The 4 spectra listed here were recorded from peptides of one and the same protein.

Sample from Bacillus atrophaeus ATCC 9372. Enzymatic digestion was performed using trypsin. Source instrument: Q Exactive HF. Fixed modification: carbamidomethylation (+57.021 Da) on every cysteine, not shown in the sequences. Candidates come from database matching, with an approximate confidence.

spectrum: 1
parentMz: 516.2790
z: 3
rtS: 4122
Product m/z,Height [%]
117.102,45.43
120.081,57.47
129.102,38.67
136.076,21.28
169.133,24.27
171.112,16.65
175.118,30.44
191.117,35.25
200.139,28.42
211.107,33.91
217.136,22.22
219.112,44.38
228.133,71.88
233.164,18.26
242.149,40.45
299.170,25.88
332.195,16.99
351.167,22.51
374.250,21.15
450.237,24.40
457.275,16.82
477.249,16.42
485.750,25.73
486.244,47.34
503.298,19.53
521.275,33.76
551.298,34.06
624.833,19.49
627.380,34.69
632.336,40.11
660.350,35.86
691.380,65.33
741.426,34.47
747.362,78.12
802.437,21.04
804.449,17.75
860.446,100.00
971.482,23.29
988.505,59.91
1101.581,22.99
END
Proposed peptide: VQAFLQLDEEKAR
P(correct): 99%
Competing matches: none found
What each peak is:
ion	m/z
imm(F)	120.08
y1	175.12
int. AF-CO	191.12
a2	200.14
b2-NH3	211.11
int. AF	219.11
b2	228.13
int. LQ	242.15
b3	299.17
int. AFL	332.20
y3	374.25
y8-H2O^2+	485.75
y8-NH3^2+	486.24
y4	503.30
y9^2+	551.30
y10^2+	624.83
y5	632.34
y11^2+	660.35
y6	747.36
y7	860.45
y8-NH3	971.48
y8	988.51
y9	1101.58
Probable co-eluting peptide: SKQQIGVIGLAVM(ox)GK, 3+, precursor 515.63. Ions: y3 351.17, y4 450.24, y5 521.28, y7 691.38, b7 741.43

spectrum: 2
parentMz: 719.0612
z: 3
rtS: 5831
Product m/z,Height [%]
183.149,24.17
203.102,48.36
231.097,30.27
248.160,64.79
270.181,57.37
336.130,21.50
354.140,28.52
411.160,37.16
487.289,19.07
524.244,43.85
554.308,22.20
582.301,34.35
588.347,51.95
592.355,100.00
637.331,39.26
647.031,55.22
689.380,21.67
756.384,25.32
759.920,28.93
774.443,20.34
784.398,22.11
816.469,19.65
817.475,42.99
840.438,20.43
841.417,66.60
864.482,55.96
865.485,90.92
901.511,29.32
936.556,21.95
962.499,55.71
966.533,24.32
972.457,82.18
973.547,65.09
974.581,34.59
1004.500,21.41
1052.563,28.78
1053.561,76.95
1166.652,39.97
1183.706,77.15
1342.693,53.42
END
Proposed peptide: SEHGLLFGMPIGVKDNIVTK
P(correct): 99%
Competing matches: none found
What each peak is:
ion	m/z
y2	248.16
int. IGV	270.18
b3-H2O	336.13
b3	354.14
b4	411.16
y9^2+	487.29
b5	524.24
y11^2+	592.36
b6	637.33
y18^3+	647.03
y6	689.38
y14^2+	759.92
b7	784.40
y15^2+	816.47
y7	817.48
b8	841.42
y16-NH3^2+	864.48
y17^2+	901.51
b9	972.46
y11	1183.71

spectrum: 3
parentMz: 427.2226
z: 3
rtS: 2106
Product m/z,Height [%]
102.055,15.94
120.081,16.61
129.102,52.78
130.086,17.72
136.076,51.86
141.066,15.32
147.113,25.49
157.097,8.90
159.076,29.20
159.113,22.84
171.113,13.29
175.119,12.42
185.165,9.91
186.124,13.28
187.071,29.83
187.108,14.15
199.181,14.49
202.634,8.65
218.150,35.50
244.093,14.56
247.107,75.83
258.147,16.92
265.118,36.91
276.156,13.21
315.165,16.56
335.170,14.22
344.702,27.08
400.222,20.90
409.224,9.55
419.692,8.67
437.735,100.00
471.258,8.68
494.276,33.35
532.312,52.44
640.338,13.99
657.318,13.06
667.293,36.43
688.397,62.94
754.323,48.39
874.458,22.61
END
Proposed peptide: EYLGEGVGKEAK
P(correct): 99%
Competing matches: none found
What each peak is:
ion	m/z
a1	102.06
y1-H2O	129.10
y1-NH3	130.09
imm(Y)	136.08
y1	147.11
int. GV	157.10
int. GE-CO	159.08
int. LG	171.11
int. GK	186.12
int. GE	187.07
y2	218.15
int. GEG	244.09
y5-NH3^2+	258.15
a2	265.12
int. GKE	315.17
y7^2+	344.70
y8-H2O^2+	400.22
y8^2+	409.22
y9^2+	437.74
y10^2+	494.28
y5	532.31
y7	688.40
y9	874.46

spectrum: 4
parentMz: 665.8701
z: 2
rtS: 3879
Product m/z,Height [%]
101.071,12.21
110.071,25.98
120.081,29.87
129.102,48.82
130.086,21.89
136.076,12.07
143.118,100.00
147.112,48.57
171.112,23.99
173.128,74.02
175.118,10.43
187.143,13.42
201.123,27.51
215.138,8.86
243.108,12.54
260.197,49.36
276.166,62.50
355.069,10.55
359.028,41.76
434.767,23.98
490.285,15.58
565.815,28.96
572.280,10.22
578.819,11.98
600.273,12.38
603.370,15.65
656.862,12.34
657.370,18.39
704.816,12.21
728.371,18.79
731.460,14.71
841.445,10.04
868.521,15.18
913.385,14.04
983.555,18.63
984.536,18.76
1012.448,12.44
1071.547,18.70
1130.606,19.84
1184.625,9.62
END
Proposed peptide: SLFDHKITELK
P(correct): 99%
Competing matches: none found
What each peak is:
ion	m/z
imm(H)	110.07
imm(F)	120.08
y1-H2O	129.10
y1-NH3	130.09
y1	147.11
a2	173.13
int. IT-CO	187.14
b2	201.12
int. IT	215.14
y2	260.20
y7^2+	434.77
y4	490.29
y9^2+	565.82
a5	572.28
b5	600.27
y5	603.37
p-H2O^2+	656.86
b6	728.37
y6	731.46
b7	841.45
y7	868.52
y8	983.56
b9	1071.55
y9	1130.61
b10	1184.63

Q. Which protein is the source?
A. Glutamyl-tRNA(Gln) amidotransferase subunit A (gatA, A0ABM5LTF3).

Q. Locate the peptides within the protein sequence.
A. SLFDHKITELK (2-12), VQAFLQLDEEKAR (40-52), SEHGLLFGMPIGVKDNIVTK (66-85), EYLGEGVGKEAK (266-277).

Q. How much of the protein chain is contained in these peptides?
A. Covered residues: 56/485 (12%).